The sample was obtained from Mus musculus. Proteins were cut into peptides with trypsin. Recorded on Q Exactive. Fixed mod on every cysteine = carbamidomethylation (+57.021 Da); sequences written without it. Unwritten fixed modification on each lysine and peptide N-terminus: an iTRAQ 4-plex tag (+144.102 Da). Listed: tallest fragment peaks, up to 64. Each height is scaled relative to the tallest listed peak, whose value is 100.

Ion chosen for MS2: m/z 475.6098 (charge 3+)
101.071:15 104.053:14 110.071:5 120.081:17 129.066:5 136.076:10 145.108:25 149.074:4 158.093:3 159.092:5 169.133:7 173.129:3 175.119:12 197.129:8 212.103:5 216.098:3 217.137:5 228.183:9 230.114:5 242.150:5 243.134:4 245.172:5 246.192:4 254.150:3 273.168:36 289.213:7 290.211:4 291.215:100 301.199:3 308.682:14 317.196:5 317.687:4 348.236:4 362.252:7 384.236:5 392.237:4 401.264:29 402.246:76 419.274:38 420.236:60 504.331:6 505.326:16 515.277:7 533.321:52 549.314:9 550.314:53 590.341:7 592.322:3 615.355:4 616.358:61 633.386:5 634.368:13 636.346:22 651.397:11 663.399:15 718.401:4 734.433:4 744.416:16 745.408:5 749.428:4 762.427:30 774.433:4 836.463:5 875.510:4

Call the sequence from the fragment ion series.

The precursor's neutral mass is 1423.808 Da, given m/z 475.6098 and charge 3+.

The y series goes from the C-terminus, and its starting value is water plus a proton (19.018):
y1 291.215: +272.197 = K(+144.10)
y2 419.274: +128.059 = Q
y3 550.314: +131.040 = M
y4 663.399: +113.085 = L/I
The whole peptide (MH+) lies 761.42 above the last y ion, matching unidentified residues

b series, read from the N-terminus, starting from a proton (1.007):
b1 273.168: +272.161 = Q with the terminal +144.10
b2 420.236: +147.068 = F
b3 533.321: +113.085 = L/I
b4 634.368: +101.047 = T
b5 762.427: +128.059 = Q
b6 875.510: +113.083 = L/I
Delta mass, final b ion to full peptide (MH+ minus water): 531.29 = unidentified residues

QFLTQLMQK matches; calculated mass 1423.810 Da. Telling L from I takes more than these masses.

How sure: 99%
Peak identities:
y(1)+	291.215
y(2)+	419.274
y(3)+	550.314
y(4)+	663.399
b(1)+	273.168
b(2)+	420.236
b(3)+	533.321
b(4)+	634.368
b(5)+	762.427
b(6)+	875.510
y(2)-H2O+	401.264
y(2)-NH3+	402.246
y(5)-NH3+	774.433
b(4)-H2O+	616.358
b(5)-H2O+	744.416
a(1)+	245.172
a(2)+	392.237
a(3)+	505.326
a(5)+	734.433
int. TQ-H2O	212.103
int. TQ	230.114
int. QL	242.150
Imm-Q	101.071
Imm-M	104.053
Imm-F	120.081
whole tag	145.108